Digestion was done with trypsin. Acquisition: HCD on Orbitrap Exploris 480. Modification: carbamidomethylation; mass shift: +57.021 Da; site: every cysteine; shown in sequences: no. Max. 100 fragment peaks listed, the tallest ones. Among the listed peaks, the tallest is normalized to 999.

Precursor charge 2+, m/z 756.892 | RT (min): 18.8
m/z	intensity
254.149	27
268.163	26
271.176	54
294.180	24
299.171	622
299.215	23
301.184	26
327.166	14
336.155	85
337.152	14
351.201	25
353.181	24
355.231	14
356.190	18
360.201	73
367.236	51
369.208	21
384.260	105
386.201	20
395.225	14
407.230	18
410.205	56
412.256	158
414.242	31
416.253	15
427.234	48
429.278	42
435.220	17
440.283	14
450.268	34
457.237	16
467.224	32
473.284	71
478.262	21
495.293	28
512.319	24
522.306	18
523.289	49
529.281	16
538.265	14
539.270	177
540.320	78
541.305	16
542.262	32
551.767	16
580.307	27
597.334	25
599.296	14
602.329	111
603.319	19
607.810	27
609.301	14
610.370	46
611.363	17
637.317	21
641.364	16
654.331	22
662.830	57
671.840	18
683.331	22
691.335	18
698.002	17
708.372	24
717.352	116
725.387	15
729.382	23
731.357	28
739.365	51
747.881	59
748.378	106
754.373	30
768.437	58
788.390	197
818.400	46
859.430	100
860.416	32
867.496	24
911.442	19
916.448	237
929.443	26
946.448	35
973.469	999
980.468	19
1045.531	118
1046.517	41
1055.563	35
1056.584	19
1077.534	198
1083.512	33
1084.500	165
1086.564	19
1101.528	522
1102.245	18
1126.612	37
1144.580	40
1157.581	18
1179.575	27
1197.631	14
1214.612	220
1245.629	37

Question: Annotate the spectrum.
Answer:
271.18: a3
299.17: b3
356.19: int(LQGG)
360.20: y3
384.26: a4
395.23: b4-NH3
412.26: b4
473.28: y4
512.32: a5
522.31: b5-H2O
523.29: b5-NH3
540.32: b5
542.26: y11-H2O^2
580.31: b6-NH3
597.33: b6
599.30: y12-NH3^2
602.33: y5
607.81: y12^2
662.83: y13-H2O^2
671.84: y13^2
708.37: b8-NH3
717.35: y6
725.39: b8
747.88: precursor-H2O^2
748.38: precursor-NH3^2
788.39: y7
859.43: y8
916.45: y9
973.47: y10
1083.51: y11-H2O
1084.50: y11-NH3
1101.53: y11
1214.61: y12

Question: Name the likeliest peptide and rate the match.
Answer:
1. LGQLQGGAADELQGR 99%